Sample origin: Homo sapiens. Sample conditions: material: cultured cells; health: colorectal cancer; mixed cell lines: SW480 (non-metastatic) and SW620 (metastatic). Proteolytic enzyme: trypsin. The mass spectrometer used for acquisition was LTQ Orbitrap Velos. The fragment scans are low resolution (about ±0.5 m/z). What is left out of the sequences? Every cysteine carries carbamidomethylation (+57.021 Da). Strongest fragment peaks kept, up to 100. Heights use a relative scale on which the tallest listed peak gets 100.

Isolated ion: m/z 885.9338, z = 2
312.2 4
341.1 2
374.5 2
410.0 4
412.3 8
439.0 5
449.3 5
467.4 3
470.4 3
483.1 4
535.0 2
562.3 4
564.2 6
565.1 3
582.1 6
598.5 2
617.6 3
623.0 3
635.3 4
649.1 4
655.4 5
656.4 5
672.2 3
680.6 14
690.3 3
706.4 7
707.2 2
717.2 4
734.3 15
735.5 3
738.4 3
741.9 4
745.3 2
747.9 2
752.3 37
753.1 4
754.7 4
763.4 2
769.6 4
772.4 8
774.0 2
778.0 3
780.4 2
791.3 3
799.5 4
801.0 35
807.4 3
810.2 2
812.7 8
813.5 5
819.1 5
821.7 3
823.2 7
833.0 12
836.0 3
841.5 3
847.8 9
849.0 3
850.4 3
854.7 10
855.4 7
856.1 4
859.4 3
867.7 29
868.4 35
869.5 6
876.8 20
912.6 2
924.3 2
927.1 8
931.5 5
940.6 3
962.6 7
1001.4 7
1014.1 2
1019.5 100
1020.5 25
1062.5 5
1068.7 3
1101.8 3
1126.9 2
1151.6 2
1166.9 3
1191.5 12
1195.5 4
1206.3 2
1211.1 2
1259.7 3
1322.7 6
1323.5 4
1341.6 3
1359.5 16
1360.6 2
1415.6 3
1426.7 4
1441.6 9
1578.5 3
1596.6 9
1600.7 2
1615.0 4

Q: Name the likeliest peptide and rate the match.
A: GLGPSPAGDGPSGSGKHHR
Match probability: 99%

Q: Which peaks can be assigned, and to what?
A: 312.2 [y2], 449.3 [y3], 962.6 [y9], 1019.5 [y10], 1191.5 [y12], 1359.5 [y14], 680.6 [y14²⁺], 1600.7 [y17], 801.0 [y17²⁺], 412.3 [b5], 752.3 [b9], 1322.7 [b16], 1596.6 [b18], 1001.4 [y10-H2O], 1341.6 [y14-H2O], 562.3 [b7-H2O], 734.3 [b9-H2O], 791.3 [b10-H2O], 1441.6 [b17-H2O], 876.8 [prec-H2O²⁺], 753.1 [b9 13C], 1020.5 [y10 13C], 1323.5 [b16 13C], 1360.6 [y14 13C]

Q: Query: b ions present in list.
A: b5, b9, b16 and b18.

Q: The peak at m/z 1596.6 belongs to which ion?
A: Peak at m/z 1596.6, assigned b18: the first 18 residues (GLGPSPAGDGPSGSGKHH), charge 1+.